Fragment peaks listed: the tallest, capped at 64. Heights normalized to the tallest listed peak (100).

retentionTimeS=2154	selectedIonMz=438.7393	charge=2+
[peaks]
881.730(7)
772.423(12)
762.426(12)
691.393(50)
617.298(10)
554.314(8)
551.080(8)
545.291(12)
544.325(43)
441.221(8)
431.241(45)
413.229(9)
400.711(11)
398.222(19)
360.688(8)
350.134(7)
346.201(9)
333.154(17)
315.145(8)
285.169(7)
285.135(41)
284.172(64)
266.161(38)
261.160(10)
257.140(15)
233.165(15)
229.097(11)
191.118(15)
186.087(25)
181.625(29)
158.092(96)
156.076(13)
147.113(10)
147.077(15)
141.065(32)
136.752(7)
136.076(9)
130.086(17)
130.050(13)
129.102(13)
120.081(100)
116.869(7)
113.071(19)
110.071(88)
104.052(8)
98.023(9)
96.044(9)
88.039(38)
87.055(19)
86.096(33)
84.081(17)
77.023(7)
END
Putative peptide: NAFLFHK (0.99)
PTMs: none
Calculated mass: 875.4654 Da
Precursor mass error: -1.5 ppm
Matched intensity: 70%
Cleavages seen: 6 of 6
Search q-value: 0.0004
Cleavage: one end was not made by the enzyme
Order taken from the database: none
Peak assignments:
147.11,y1
284.17,y2
431.24,y3
544.33,y4
691.39,y5
346.20,y5++
762.43,y6
186.09,b2
333.15,b3
129.10,y1-H2O
130.09,y1-NH3
266.16,y2-H2O
413.23,y3-H2O
315.15,b3-H2O
87.06,a1
158.09,a2
233.17,int. FL-CO
257.14,int. FH-CO
261.16,int. FL
285.14,int. FH
545.29,int. FLFH
84.08,imm. K-NH3
86.10,imm. L/I
110.07,imm. H
120.08,imm. F

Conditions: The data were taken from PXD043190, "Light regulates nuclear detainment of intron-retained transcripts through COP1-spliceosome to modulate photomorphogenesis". Derived from Arabidopsis thaliana. Experimental condition: genotype: DCS2 overexpression (YFP tag); treatment: immunoprecipitation bait DCS2 (YFP tag). Protein cleavage by trypsin. Instrument: Orbitrap Fusion (fragmentation by HCD).